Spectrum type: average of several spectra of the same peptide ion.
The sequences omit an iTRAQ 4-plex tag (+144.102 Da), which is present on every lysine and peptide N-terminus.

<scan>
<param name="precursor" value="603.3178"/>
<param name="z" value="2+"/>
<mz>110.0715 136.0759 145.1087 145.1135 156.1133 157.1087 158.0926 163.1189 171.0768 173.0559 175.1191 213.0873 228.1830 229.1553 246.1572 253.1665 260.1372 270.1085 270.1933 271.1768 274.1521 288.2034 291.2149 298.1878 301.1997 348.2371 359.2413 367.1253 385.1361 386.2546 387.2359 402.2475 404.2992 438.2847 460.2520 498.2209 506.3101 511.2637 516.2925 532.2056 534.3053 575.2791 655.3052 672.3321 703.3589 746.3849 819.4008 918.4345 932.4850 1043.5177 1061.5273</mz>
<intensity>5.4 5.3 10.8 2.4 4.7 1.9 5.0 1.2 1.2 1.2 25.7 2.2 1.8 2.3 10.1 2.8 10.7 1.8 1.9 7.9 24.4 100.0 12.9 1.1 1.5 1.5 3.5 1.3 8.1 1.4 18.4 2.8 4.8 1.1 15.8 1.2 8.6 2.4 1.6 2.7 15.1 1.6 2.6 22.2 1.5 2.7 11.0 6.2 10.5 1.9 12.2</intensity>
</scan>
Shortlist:
- EIFPDGDIR - 0.99
Modifications: only the fixed ones; Formula: C51[13C]3H84N13[15N]O17; Monoisotopic mass: 1204.6210 Da; Matched intensity: 79%; Cleavages seen: 7 of 8; Residues the ladder does not order: G6-D7
Labelled peaks: 175.1191 (y1), 288.2034 (y2), 460.2520 (y4), 575.2791 (y5), 672.3321 (y6), 819.4008 (y7), 932.4850 (y8), 274.1521 (b1), 387.2359 (b2), 534.3053 (b3), 746.3849 (b5), 918.4345 (b7), 157.1087 (y1-H2O), 158.0926 (y1-NH3), 270.1933 (y2-H2O), 271.1768 (y2-NH3), 655.3052 (y6-NH3), 516.2925 (b3-H2O), 246.1572 (a1), 359.2413 (a2), 506.3101 (a3), 173.0559 (internal DG), 213.0873 (internal PD), 270.1085 (internal PDG), 385.1361 (internal PDGD), 498.2209 (internal PDGDI), 145.1087 (intact tag)

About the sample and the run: Source organism: Plasmodium falciparum. How were the ions fragmented? By HCD.